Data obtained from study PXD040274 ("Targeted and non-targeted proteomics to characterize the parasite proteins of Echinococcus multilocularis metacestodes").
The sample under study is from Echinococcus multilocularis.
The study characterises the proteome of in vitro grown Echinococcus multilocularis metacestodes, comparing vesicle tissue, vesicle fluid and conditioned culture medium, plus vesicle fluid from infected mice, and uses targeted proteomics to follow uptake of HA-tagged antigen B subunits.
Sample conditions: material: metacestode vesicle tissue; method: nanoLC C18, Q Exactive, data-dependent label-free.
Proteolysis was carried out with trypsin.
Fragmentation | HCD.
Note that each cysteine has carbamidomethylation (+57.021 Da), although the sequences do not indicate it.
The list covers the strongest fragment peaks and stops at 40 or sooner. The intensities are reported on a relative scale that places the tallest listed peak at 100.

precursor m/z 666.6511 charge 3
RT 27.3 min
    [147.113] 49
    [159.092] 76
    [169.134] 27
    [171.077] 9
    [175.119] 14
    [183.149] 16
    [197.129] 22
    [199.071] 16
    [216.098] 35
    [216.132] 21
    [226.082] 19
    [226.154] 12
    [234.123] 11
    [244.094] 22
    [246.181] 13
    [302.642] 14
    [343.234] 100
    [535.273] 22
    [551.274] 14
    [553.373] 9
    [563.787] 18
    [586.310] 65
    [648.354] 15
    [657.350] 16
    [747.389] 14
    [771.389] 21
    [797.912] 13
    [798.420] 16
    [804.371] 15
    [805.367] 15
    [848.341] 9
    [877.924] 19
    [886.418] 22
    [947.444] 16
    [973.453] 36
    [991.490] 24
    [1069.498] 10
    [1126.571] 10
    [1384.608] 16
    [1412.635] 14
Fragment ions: 147.113 = y1 +K, 246.181 = y2 +V, 343.234 = y3 +P, 553.373 = y5 +PI, 747.389 = y13 2+, 797.912 = y14 2+ +T, 877.924 = y15 2+ +C, 244.094 = b2 +NE, 226.082 = b2-H2O, 216.098 = a2, 798.420 = y14 2+ M+1
Best candidate: NECTSYRENFGSPIPVK
Match confidence: probable, 90%
Alternative assignments: none found
Chemical formula: C86H132N24O29S | Theoretical neutral mass: 1996.9313 Da | Error: +0.1 ppm | Explained intensity: 34% | Bonds covered: 7 of 16 | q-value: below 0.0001 | Protein match: Proteasome subunit alpha type (EmuJ_000196100, A0A087W0U1) | Order taken from the database: N1-E2, S5-S12, P13-I14